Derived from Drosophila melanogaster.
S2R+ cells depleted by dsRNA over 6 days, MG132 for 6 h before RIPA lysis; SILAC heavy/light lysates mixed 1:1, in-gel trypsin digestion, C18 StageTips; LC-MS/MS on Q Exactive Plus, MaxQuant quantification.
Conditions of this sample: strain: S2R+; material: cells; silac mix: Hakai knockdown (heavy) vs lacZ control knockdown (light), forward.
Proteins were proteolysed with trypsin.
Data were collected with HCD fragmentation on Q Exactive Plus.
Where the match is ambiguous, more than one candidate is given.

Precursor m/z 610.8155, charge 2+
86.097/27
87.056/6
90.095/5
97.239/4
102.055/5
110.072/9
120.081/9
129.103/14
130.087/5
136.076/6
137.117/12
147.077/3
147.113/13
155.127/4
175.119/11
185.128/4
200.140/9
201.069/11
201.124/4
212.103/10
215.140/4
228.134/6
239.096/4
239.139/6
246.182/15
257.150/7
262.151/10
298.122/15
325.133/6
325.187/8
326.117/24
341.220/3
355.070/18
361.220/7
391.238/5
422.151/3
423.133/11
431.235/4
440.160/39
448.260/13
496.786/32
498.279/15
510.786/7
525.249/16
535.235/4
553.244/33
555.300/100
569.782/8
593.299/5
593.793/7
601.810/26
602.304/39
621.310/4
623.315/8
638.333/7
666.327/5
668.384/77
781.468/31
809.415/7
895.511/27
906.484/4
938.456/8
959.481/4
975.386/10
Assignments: 175.12 (y1+ +R), 262.15 (y2+ +S), 361.22 (y3+ +V), 498.28 (y4+ +H), 555.30 (y5+ +G), 668.38 (y6+ +I), 781.47 (y7+ +L), 391.24 (y7++), 895.51 (y8+ +N), 448.26 (y8++), 496.79 (y9++ +P), 326.12 (b2+ +C[Nethylmaleimide]P), 440.16 (b3+ +N), 553.24 (b4+ +L), 666.33 (b5+ +I), 959.48 (b8+ +GHV), 422.15 (b3-H2O+), 423.13 (b3-NH3+), 535.24 (b4-H2O+), 201.07 (a1+), 298.12 (a2+), 525.25 (a4+), 638.33 (a5+), 601.81 (p-H2O++), 602.30 (p-NH3++), 200.14 (int(NL-CO)), 212.10 (int(PN)), 228.13 (int(NL)), 325.19 (int(PNL)), 341.22 (int(NLI)), 86.10 (imm. L/I), 87.06 (imm. N), 110.07 (imm. H)
Top candidate: C[Nethylmaleimide]PNLIGHVSR (prob. 99%)
Elemental formula: C52H85N17O15S | Theoretical neutral mass: 1219.6132 Da | Explained intensity: 75% | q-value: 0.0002 | Measured neutral mass: 1219.616 Da